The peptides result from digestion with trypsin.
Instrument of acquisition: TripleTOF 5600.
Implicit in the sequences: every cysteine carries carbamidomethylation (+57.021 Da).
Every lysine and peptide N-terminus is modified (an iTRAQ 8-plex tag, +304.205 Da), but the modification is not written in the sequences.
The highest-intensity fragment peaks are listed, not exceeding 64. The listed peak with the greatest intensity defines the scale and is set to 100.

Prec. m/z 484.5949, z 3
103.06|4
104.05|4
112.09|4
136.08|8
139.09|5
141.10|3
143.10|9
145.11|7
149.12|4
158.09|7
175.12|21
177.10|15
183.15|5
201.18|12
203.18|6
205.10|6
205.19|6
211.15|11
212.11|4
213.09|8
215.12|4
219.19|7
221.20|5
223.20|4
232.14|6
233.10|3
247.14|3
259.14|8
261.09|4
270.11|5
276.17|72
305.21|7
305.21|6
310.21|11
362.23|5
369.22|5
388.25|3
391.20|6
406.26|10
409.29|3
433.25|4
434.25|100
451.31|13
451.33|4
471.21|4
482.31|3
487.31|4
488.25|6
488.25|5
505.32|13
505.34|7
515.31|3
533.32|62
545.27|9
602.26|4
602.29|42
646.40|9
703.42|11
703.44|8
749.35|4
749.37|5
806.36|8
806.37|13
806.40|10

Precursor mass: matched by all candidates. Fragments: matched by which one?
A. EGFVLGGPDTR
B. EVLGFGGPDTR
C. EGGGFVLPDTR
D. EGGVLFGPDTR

EVLGFGGPDTR, option B. Match counts for b and y ions: 7 for A, 12 for B, 5 for C and 6 for D.

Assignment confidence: 0.99
Ions assigned:
- Imm-R-NH3, 112.09
- y1-NH3, 158.09
- y1, 175.12
- internal GF-CO, 177.10
- internal GF, 205.10
- internal PD, 213.09
- y2-NH3, 259.14
- internal GPD, 270.11
- y2, 276.17
- intact tag, 305.21
- y3, 391.20
- a1, 406.26
- b1, 434.25
- y4-NH3, 471.21
- y4, 488.25
- a2, 505.34
- b2-H2O, 515.31
- b2, 533.32
- y5, 545.27
- y6, 602.29
- b3, 646.40
- b4, 703.42
- y7, 749.37
- y8, 806.37